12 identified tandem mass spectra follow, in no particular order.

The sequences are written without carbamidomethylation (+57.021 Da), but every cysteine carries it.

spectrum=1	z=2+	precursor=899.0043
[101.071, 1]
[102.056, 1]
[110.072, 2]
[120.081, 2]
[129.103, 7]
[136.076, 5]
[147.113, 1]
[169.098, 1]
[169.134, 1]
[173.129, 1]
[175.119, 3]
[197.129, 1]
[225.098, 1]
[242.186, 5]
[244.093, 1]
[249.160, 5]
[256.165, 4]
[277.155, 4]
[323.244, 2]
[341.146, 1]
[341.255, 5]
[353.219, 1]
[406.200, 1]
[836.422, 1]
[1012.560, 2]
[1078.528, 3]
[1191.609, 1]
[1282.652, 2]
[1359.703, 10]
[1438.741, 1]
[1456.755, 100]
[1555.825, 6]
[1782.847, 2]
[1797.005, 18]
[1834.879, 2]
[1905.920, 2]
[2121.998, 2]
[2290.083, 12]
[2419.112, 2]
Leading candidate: LKVPPAINQFSQALDR
ID confidence: very likely
Peaks accounted for:
101.071: immonium Q
120.081: immonium F
169.098: int. PA
169.134: int. VP-28
175.119: y1
197.129: int. VP
242.186: b2
323.244: b3-18
341.255: b3
836.422: y7
1078.528: y9
1191.609: y10
1359.703: y12
1438.741: y13-18
1456.755: y13
1555.825: y14
1797.005: prec

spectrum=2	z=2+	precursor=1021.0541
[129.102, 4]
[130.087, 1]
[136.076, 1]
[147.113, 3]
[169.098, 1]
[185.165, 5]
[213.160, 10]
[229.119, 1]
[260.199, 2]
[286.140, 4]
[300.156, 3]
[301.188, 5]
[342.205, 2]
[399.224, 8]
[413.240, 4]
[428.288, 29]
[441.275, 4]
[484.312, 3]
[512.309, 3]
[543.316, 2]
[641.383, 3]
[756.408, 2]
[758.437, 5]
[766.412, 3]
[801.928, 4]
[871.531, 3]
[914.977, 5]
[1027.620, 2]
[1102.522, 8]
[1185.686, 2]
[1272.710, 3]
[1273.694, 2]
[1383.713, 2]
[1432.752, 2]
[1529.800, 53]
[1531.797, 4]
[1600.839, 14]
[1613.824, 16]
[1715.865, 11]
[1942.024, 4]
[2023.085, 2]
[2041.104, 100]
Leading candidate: VLLDAPCSGTGVISKDPAIK
ID confidence: near certain
Peaks accounted for:
129.102: y1-18
130.087: y1-17
147.113: y1
169.098: int. AP
185.165: a2
213.160: b2
229.119: int. LD
260.199: y2
300.156: int. LDA
342.205: int. LLD
413.240: int. LLDA
428.288: y4
441.275: b4
484.312: a5
512.309: b5
543.316: y5
756.408: y15-18^2+
758.437: y7
871.531: y8
914.977: y18^2+
1027.620: y10
1185.686: y12
1272.710: y13
1432.752: y14
1529.800: y15
1600.839: y16
1613.824: b16
1715.865: y17
1942.024: y19
2041.104: prec

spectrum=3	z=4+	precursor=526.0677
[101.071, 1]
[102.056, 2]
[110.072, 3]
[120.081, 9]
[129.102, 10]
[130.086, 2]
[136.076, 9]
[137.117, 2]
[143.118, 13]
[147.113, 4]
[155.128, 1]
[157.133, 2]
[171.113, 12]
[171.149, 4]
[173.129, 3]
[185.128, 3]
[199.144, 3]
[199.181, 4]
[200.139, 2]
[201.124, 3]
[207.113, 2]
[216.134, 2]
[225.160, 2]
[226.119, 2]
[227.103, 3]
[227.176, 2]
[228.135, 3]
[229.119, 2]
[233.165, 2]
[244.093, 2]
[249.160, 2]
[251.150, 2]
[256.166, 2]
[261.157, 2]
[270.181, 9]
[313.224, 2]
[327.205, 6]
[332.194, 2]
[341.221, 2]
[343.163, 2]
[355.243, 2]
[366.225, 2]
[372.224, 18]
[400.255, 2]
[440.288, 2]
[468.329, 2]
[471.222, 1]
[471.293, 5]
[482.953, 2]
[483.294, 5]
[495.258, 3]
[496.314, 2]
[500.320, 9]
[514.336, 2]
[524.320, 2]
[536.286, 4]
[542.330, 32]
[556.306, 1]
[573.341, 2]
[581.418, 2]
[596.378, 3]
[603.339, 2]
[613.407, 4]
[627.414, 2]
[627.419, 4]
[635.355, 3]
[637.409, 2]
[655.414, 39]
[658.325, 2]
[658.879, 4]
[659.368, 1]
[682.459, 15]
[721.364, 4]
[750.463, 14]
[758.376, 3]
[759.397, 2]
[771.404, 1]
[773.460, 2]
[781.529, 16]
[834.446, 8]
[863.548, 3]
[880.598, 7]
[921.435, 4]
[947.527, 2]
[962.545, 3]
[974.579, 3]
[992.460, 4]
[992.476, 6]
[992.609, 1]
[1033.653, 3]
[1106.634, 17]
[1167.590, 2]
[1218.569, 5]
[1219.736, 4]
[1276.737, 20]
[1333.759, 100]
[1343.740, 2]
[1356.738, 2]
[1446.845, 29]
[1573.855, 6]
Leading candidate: SKLAAAILGGIDQIHIKPGAK
ID confidence: near certain
Peaks accounted for:
101.071: immonium Q
110.072: immonium H
129.102: y1-18
130.086: y1-17
143.118: int. LG-28
147.113: y1
157.133: int. LA-28
171.113: int. LG
185.128: int. LA
199.181: int. IL-28
200.139: y2-18
201.124: y2-17
216.134: b2
226.119: int. PGA
227.176: int. IL
228.135: int. LGG
229.119: int. ID
244.093: int. DQ
251.150: int. IH
256.166: int. LAA
313.224: int. KLA
327.205: int. LAAA
341.221: int. ILGG
343.163: int. GGID
372.224: y4
400.255: b4
471.293: b5
482.953: y14^3+
483.294: y5-17
500.320: y5
514.336: a6
524.320: b6-18
542.330: b6
596.378: y6-17
613.407: y6
627.419: a7
637.409: b7-18
655.414: b7
750.463: y7
863.548: y8
974.579: y9-17
1106.634: y10
1276.737: y12
1333.759: y13
1446.845: y14

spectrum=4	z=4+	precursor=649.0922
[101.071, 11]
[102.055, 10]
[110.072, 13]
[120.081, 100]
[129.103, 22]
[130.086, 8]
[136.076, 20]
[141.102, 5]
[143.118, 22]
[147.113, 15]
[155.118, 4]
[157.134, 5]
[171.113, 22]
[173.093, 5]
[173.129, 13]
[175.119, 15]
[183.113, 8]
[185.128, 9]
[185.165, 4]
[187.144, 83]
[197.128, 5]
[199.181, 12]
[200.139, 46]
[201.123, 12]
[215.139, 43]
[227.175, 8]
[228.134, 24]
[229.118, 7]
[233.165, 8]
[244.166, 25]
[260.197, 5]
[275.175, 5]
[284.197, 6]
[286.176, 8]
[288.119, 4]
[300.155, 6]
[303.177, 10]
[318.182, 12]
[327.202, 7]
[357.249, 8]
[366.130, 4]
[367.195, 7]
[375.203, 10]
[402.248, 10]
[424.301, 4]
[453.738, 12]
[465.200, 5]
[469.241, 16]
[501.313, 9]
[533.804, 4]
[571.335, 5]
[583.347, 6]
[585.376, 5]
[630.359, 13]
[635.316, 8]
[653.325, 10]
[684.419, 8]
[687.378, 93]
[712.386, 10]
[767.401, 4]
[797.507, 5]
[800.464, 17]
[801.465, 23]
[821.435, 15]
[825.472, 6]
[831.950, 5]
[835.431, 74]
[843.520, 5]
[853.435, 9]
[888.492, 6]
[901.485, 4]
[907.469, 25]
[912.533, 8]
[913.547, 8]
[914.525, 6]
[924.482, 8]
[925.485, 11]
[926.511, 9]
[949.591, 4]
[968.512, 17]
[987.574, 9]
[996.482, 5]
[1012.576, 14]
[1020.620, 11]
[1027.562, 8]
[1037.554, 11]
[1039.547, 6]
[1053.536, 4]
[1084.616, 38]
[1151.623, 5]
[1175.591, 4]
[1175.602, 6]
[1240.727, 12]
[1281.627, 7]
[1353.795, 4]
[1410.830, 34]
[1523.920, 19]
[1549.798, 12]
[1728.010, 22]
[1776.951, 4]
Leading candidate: NIVEAAAVRDISEASVFDSYVLPK
ID confidence: very likely
Peaks accounted for:
102.055: immonium E
120.081: immonium F
129.103: y1-18
130.086: y1-17
136.076: immonium Y
147.113: y1
200.139: a2
228.134: b2
244.166: y2
288.119: int. SEA
300.155: int. VEA
327.202: b3
357.249: y3
366.130: int. DSY
465.200: int. DSYV
821.435: y7
968.512: y8
1039.547: b10
1175.602: b22^2+

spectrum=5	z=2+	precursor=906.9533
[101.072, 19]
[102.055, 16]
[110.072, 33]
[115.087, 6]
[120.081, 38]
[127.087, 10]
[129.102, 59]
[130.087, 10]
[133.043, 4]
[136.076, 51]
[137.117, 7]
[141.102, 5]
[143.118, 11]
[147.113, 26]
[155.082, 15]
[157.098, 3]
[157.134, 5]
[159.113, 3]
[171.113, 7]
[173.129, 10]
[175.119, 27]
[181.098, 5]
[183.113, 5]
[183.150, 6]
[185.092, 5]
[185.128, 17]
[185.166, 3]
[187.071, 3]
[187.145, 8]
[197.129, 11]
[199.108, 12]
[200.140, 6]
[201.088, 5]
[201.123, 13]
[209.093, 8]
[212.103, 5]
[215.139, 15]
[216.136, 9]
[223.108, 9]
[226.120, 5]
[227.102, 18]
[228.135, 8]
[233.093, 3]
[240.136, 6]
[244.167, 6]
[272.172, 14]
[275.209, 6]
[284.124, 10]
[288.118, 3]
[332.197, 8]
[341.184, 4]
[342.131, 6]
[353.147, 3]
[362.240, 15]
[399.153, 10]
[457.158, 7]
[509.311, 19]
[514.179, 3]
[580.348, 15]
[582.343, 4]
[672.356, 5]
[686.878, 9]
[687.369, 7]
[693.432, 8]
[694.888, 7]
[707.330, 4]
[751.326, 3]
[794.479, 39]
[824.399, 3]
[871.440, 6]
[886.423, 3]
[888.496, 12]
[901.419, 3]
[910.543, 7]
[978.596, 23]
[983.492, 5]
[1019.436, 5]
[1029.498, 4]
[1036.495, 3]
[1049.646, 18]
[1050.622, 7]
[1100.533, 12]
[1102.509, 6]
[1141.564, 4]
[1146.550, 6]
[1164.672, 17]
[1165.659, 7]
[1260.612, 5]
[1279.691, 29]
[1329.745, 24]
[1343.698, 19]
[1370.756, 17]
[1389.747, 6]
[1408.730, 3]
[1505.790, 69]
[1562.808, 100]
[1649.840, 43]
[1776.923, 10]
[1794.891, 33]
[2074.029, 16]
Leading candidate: YSGPEDDAAITLAFSKK
ID confidence: near certain
Peaks accounted for:
102.055: immonium E
120.081: immonium F
127.087: int. GP-28
129.102: y1-18
130.087: y1-17
136.076: immonium Y
147.113: y1
155.082: int. GP
157.134: int. AI-28
185.128: int. AI
187.071: int. DA
187.145: int. IT-28
197.129: int. IT-18
199.108: int. PE-28
209.093: int. PE-18
215.139: int. IT
216.136: int. SK
223.108: a2
227.102: int. PE
233.093: b2-18
275.209: y2
284.124: int. GPE
332.197: int. LAF
342.131: int. PED
362.240: y3
399.153: int. GPED
457.158: int. PEDD
509.311: y4
580.348: y5
693.432: y6
794.479: y7
978.596: y9
1019.436: b10
1049.646: y10
1164.672: y11
1279.691: y12
1408.730: y13
1505.790: y14
1562.808: y15
1649.840: y16

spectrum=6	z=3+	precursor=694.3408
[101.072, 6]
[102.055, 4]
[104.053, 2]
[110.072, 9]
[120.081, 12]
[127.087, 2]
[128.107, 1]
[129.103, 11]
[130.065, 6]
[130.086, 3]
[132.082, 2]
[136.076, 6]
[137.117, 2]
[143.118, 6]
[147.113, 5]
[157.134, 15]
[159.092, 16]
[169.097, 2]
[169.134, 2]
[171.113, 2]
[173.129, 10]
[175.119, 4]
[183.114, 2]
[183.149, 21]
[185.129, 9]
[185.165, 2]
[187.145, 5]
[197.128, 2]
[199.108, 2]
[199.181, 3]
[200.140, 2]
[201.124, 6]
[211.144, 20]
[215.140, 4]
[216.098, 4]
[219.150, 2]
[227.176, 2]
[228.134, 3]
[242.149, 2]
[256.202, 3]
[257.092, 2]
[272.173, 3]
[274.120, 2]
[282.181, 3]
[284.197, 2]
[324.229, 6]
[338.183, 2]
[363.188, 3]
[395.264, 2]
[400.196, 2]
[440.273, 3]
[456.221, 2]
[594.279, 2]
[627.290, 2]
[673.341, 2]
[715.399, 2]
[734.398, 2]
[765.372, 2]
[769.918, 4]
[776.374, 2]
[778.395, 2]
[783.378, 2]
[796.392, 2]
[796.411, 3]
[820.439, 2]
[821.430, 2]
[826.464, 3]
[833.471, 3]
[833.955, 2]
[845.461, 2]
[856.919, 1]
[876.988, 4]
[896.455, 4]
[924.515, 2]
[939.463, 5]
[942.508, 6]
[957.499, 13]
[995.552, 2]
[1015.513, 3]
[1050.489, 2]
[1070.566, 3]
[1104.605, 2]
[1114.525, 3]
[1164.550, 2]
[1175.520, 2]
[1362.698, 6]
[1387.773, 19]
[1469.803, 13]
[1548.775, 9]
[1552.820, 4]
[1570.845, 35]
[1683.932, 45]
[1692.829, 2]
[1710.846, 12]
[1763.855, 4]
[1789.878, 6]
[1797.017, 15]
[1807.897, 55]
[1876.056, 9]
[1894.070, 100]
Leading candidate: WSPPEFVLVDDSGPDHRK
ID confidence: very likely
Peaks accounted for:
102.055: immonium E
110.072: immonium H
120.081: immonium F
129.103: y1-18
130.086: y1-17
147.113: y1
159.092: immonium W
274.120: b2
440.273: y3
456.221: y8^2+
778.395: y7-18
796.411: y7
939.463: y17-17^2+
1692.829: y15-18
1710.846: y15
1789.878: y16-18
1807.897: y16

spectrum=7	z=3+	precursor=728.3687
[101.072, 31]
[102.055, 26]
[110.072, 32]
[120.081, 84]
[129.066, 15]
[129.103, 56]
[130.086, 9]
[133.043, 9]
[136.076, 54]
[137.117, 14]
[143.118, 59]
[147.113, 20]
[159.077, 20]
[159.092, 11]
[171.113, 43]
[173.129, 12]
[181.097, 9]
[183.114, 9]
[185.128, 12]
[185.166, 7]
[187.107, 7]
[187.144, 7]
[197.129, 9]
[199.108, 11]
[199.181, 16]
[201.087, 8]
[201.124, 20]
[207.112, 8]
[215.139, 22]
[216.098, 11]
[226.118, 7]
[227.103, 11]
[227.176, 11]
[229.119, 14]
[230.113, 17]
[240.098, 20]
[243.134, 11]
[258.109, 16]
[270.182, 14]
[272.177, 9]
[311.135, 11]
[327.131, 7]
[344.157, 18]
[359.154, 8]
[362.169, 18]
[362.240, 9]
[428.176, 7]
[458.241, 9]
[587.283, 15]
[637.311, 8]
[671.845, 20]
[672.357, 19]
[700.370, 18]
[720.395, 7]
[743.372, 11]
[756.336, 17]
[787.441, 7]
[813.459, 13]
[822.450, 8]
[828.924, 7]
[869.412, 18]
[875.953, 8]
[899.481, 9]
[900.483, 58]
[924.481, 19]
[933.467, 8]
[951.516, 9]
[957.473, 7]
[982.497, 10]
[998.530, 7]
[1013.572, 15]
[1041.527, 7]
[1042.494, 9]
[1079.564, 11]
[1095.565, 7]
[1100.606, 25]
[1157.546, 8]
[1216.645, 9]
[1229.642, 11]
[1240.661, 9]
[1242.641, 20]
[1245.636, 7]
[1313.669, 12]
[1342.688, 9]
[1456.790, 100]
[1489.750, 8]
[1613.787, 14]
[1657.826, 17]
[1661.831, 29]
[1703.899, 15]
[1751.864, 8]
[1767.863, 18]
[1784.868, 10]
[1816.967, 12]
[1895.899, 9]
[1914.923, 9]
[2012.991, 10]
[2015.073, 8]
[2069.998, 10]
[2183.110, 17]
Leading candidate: GIVEQSQQAYQEAFEISKK
ID confidence: near certain
Peaks accounted for:
101.072: immonium Q
102.055: immonium E
120.081: immonium F
129.103: y1-18
130.086: y1-17
136.076: immonium Y
143.118: a2
147.113: y1
171.113: b2
270.182: b3
344.157: int. QSQ
362.240: y3
828.924: y14^2+
951.516: y8
957.473: y16^2+
1079.564: y9
1242.641: y10
1313.669: y11
1767.863: y15-17
1784.868: y15
1895.899: y16-18
2012.991: y17
2183.110: prec

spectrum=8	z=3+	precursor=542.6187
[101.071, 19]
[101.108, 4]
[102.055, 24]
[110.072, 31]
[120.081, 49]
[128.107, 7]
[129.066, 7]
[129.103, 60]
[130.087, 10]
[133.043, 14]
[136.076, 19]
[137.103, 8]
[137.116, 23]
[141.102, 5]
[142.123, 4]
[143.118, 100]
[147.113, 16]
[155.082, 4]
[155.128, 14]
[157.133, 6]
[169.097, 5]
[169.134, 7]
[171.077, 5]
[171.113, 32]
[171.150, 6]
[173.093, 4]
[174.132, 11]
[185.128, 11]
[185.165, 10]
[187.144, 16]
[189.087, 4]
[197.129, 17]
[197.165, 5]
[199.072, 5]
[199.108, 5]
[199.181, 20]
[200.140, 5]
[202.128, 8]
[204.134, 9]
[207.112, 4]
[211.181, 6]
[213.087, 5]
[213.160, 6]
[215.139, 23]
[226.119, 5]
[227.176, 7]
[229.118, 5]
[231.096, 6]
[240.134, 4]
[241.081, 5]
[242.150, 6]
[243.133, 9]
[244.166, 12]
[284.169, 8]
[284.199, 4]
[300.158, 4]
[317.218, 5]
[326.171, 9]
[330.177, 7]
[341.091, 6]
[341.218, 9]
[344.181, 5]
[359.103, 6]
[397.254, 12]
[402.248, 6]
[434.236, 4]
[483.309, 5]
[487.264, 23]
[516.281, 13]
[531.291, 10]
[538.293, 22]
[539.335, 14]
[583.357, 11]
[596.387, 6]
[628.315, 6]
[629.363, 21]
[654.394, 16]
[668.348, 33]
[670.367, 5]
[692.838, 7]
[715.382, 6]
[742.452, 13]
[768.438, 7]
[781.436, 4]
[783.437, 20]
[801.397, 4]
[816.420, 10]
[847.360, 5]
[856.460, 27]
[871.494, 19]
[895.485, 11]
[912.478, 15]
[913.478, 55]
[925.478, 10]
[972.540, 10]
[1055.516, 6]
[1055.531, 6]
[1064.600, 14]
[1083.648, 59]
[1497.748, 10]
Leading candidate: KLESLCNIHENIR
ID confidence: very likely
Peaks accounted for:
101.108: a1
102.055: immonium E
110.072: immonium H
133.043: immonium C(cam)
402.248: y3
531.291: y4
628.315: y10^2+
668.348: y5
692.838: y11^2+
781.436: y6
895.485: y7
1055.516: y8
1497.748: y12

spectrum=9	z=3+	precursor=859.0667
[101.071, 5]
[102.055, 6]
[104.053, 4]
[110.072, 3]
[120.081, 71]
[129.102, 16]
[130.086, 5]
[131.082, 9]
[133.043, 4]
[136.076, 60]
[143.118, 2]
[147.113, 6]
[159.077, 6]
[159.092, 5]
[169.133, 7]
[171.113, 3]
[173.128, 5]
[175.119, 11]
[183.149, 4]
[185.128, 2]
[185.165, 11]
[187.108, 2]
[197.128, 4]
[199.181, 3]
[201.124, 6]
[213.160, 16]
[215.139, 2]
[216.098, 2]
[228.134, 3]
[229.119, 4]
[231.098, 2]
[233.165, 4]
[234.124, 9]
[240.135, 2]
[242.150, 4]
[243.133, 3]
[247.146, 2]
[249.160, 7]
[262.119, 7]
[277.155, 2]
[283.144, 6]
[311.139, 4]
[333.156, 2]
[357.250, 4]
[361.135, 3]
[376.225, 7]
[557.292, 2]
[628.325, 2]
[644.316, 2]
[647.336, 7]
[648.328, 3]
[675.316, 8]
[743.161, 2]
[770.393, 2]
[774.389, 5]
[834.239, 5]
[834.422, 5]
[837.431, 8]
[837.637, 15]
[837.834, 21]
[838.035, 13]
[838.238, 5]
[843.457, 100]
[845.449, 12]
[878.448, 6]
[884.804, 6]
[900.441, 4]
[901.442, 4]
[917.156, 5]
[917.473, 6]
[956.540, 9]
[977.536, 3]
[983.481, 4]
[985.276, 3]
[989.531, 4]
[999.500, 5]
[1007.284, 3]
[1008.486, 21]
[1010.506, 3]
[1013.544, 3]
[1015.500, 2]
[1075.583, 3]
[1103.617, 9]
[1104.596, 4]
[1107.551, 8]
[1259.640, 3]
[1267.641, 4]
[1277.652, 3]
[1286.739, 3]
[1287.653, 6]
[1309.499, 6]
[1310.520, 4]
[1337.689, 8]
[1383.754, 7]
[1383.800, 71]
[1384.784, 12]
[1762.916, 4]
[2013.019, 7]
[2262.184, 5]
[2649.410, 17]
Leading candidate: GMMDEEGNQFVAYFLPVEETLR
ID confidence: very likely
Peaks accounted for:
101.071: immonium Q
102.055: immonium E
104.053: immonium M
120.081: immonium F
136.076: immonium Y
175.119: y1
647.336: y5
843.457: y7
956.540: y8
1103.617: y9

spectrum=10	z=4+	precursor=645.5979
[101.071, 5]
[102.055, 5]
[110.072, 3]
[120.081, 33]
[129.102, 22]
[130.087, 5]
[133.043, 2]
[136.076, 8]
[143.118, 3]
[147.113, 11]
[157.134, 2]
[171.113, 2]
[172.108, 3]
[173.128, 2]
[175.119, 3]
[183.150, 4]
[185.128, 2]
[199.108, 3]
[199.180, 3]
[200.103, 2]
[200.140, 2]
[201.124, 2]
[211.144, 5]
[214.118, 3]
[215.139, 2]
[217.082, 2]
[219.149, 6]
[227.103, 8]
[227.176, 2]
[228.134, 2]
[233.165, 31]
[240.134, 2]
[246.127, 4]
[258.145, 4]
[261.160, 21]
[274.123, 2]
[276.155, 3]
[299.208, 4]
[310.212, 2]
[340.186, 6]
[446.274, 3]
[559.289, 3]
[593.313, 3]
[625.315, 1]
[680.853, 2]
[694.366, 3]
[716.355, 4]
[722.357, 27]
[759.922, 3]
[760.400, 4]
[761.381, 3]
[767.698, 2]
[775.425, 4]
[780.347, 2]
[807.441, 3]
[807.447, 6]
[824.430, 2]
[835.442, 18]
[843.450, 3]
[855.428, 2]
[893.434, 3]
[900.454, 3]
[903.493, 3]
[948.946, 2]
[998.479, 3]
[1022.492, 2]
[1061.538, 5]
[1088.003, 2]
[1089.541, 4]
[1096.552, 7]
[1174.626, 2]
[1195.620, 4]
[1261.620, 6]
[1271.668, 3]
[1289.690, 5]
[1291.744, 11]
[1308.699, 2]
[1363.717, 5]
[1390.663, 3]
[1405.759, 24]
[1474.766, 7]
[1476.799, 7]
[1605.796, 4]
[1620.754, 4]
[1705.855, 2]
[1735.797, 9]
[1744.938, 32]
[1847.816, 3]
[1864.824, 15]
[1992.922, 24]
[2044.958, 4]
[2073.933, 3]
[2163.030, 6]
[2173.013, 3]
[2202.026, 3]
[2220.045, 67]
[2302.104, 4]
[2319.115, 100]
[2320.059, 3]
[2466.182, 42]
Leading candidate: GHRIEEIPELPLVVEDKVESYK
ID confidence: near certain
Peaks accounted for:
102.055: immonium E
110.072: immonium H
129.102: y1-18
130.087: y1-17
136.076: immonium Y
147.113: y1
199.108: y3^2+
310.212: int. PLV
340.186: int. EIP
593.313: b5
625.315: y5
694.366: a6
722.357: b6
759.922: y13^2+
807.447: a7
835.442: b7
1061.538: b9
1096.552: y9
1174.626: b10
1195.620: y10
1271.668: b11
1308.699: y11
1405.759: y12
1744.938: y15

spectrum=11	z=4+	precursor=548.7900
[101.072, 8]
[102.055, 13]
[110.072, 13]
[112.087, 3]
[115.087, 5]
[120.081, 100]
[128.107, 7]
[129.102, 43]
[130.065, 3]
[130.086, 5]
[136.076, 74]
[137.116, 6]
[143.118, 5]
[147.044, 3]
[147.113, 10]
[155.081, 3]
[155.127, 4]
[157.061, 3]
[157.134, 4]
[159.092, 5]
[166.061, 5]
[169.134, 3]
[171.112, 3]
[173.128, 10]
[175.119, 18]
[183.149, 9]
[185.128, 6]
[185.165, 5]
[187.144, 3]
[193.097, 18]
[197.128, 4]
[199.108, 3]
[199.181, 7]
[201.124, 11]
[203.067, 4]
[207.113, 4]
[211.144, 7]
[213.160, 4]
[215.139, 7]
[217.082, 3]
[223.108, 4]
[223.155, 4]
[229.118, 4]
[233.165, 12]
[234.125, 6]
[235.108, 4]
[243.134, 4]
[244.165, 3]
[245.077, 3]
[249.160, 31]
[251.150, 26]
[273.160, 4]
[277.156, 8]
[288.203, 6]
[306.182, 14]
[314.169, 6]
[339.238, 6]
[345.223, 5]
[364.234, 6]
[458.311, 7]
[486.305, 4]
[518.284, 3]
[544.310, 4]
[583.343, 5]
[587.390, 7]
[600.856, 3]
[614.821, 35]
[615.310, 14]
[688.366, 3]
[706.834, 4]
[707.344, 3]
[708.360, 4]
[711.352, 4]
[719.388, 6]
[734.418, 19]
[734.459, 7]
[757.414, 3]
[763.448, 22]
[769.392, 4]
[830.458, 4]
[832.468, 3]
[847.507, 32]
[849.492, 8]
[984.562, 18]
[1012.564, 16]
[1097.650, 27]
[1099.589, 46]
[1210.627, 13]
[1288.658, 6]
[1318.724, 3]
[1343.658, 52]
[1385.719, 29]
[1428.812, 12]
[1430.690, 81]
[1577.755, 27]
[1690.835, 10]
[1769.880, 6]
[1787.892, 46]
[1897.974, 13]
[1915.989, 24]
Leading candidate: YIKPLFSDESYLELYRR
ID confidence: near certain
Peaks accounted for:
102.055: immonium E
112.087: immonium R-17
120.081: immonium F
136.076: immonium Y
175.119: y1
183.149: int. PL-28
203.067: int. SD
207.113: int. FS-28
211.144: int. PL
215.139: int. LE-28
217.082: int. ES
235.108: int. FS
243.134: int. LE
245.077: int. DE
249.160: a2
277.156: b2
339.238: int. IKP
486.305: int. KPLF
614.821: y9^2+
706.834: y11-18^2+
707.344: y11-17^2+
719.388: y5-17
832.468: b7-17
849.492: b7
1012.564: y7
1099.589: y8
1210.627: y9-18
1343.658: b11
1430.690: y11
1577.755: y12
1690.835: y13
1769.880: y14-18
1787.892: y14
1897.974: y15-18
1915.989: y15

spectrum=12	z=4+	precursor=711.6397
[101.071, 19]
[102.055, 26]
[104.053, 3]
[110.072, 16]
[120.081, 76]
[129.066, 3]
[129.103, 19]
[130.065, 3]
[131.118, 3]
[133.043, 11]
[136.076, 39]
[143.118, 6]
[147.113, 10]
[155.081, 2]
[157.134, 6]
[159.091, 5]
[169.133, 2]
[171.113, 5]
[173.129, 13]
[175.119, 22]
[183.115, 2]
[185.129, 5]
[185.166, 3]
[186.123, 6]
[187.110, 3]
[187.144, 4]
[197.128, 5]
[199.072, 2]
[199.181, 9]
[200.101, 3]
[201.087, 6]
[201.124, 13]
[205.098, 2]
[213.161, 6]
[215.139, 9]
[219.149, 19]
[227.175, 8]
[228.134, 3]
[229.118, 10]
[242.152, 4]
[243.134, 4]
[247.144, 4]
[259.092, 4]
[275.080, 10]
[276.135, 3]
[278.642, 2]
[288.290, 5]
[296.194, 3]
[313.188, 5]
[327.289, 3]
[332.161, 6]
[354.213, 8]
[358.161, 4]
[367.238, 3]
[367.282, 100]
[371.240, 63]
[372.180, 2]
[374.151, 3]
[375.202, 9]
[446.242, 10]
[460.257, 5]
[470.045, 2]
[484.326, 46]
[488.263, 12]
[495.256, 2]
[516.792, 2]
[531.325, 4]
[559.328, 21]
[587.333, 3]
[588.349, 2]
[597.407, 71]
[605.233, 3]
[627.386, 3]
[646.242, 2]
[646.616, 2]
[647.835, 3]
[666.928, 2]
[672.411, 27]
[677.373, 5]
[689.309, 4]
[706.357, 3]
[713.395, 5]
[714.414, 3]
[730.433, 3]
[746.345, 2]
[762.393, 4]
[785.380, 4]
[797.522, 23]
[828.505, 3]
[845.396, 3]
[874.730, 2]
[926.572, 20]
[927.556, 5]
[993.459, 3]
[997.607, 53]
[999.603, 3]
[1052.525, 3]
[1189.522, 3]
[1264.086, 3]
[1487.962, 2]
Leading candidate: VFQALLPYAVEELCNVAESLIIPVR
ID confidence: near certain
Peaks accounted for:
101.071: immonium Q
102.055: immonium E
120.081: immonium F
133.043: immonium C(cam)
136.076: immonium Y
143.118: int. AV-28
157.134: int. AL-28
169.133: int. PV-28
171.113: int. AV
173.129: int. SL-28
175.119: y1
183.115: int. SL-18
185.129: int. AL
186.123: y3^2+
197.128: int. PV
199.181: int. LL-28
201.087: int. AE
201.124: int. SL
215.139: int. EL-28
219.149: a2
227.175: int. LL
229.118: int. VE
243.134: int. EL
247.144: b2
259.092: int. EE
275.080: int. CN
276.135: int. FQ
313.188: int. QAL
332.161: int. PYA
354.213: y3-17
358.161: int. VEE
371.240: y3
374.151: int. CNV
375.202: b3
446.242: b4
460.257: int. FQAL
484.326: y4
531.325: a5
559.328: b5
597.407: y5
672.411: b6
677.373: y12-17^2+
797.522: y7
926.572: y8
997.607: y9

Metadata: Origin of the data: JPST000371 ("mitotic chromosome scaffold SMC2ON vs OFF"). Organism: Gallus gallus. The digesting enzyme was trypsin. Spectrometer: LTQ Orbitrap Velos.